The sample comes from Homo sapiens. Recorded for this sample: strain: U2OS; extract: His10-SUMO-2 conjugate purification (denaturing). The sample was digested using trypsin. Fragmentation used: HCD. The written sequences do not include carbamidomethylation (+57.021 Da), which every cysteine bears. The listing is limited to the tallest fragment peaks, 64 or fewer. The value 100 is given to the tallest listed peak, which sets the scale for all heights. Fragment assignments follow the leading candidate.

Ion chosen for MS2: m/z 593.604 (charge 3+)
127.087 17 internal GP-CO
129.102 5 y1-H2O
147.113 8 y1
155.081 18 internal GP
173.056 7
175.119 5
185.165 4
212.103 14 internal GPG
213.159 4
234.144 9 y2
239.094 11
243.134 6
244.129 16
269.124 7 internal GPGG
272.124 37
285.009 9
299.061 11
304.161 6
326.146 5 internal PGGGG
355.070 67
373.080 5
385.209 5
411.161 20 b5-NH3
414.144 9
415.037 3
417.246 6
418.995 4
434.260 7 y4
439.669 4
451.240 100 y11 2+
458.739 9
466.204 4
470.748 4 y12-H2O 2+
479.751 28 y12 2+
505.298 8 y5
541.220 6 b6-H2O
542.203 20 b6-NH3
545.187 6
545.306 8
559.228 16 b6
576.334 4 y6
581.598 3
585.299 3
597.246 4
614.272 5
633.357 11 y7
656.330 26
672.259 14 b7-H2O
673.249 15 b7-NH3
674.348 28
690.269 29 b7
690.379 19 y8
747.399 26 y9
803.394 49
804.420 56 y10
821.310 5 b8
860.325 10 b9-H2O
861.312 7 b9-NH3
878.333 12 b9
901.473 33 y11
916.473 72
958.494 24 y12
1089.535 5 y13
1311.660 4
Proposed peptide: QQGGGMMMGPGGGGAASLSK
Probability: 0.99
Alternative assignments: n/a
Elemental formula: C70H119N23O25S3 | Calculated monoisotopic mass: 1777.7910 Da | Share of listed intensity explained: 56% | Protein match: AT-rich interactive domain-containing protein 1B (ARID1B, Q8NFD5) | Residues: 456-475 | Stretches of unproven order: Q1-M6, S17-L18